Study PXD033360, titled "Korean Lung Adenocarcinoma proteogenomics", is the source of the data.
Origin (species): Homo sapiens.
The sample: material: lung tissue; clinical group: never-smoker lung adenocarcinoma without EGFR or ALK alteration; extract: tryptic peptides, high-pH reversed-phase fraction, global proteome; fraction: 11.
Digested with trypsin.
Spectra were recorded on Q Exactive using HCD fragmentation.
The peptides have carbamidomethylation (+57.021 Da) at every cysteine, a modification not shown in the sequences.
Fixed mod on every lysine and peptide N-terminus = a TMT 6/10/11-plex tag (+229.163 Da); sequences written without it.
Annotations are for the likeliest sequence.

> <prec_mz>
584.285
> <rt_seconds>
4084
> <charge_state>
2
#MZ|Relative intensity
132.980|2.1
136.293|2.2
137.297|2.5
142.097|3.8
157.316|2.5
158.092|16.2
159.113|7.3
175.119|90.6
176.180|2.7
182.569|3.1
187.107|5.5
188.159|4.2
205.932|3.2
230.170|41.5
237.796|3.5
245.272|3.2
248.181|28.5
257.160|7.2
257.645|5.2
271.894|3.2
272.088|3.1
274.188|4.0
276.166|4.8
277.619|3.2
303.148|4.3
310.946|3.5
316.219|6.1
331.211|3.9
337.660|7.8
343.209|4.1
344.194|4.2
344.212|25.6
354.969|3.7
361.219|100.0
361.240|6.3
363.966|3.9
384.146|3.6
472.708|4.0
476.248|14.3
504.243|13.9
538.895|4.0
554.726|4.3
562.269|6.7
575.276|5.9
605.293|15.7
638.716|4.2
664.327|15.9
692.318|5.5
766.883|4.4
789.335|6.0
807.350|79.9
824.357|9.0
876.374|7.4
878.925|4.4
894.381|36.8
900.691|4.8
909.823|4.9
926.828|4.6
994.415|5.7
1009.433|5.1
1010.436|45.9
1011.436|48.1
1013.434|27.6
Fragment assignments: 158.09 y1-NH3, 159.11 internal SV-CO, 175.12 y1, 187.11 internal SV, 230.17 cleaved tag, 257.16 y2-NH3, 274.19 y2, 316.22 a1, 343.21 y3-H2O, 344.19 y3-NH3, 344.21 b1, 361.22 y3, 476.25 y4, 504.24 b2, 575.28 prec-H2O²⁺, 605.29 b3, 664.33 y6, 692.32 b4, 789.34 b5-H2O, 807.35 b5, 824.36 y7, 876.37 b6-H2O, 894.38 b6
Assignment: NCTSDSVR - near certain
Molecular formula: C42[13C]4H79N14[15N]O18S
Cleavages seen: 7 of 7
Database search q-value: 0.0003
Source protein: Focal adhesion kinase 1 (PTK2, Q05397)
Protein positions: 458-465
Taxon: Homo sapiens